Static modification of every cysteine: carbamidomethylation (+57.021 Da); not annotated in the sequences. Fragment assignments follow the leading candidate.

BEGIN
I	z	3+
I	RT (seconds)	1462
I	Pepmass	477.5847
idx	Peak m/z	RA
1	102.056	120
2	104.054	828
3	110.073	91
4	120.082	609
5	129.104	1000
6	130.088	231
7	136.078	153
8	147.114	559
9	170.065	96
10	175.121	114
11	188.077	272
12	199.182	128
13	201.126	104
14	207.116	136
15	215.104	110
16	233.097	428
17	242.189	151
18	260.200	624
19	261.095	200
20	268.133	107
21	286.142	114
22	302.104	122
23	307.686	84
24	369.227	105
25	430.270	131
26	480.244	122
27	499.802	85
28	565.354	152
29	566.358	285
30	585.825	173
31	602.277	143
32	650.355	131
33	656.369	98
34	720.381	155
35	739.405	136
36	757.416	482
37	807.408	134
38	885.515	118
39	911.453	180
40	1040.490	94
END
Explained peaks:
| m/z | ion |
|---|---|
| 147.114 | y1 +K |
| 260.200 | y2 +I |
| 757.416 | y7 |
| 885.515 | y8 +K |
| 499.802 | y9(2+) +L |
| 585.825 | y11(2+) +GD |
| 650.355 | y12(2+) +E |
| 261.095 | b2 +ME |
| 129.104 | y1-H2O |
| 130.088 | y1-NH3 |
| 242.189 | y2-H2O |
| 739.405 | y7-H2O |
| 233.097 | a2 |
| 215.104 | internal VD |
| 286.142 | internal GDL |
| 302.104 | internal EGD |
| 102.056 | immonium E |
| 104.054 | immonium M |
Sequences that fit:
  MEGDLKGPEVDIK | 0.99
Mods: none
Elemental formula: C61H103N15O22S
Cleavages seen: 7 of 12
From protein: Neuroblast differentiation-associated protein AHNAK (AHNAK, Q09666)
Precursor neutral mass: 1429.732 Da
Stretches of unproven order: G3-D4, G7-D11

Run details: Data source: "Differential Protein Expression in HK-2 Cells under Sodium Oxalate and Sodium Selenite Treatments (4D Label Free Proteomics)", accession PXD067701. Organism: Homo sapiens. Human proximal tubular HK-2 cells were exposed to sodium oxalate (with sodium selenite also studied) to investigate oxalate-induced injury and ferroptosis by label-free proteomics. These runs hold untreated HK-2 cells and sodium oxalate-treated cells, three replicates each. Experimental condition: strain: HK-2; material: cells. Proteolysis was carried out with trypsin. These are HCD spectra acquired on Q Exactive.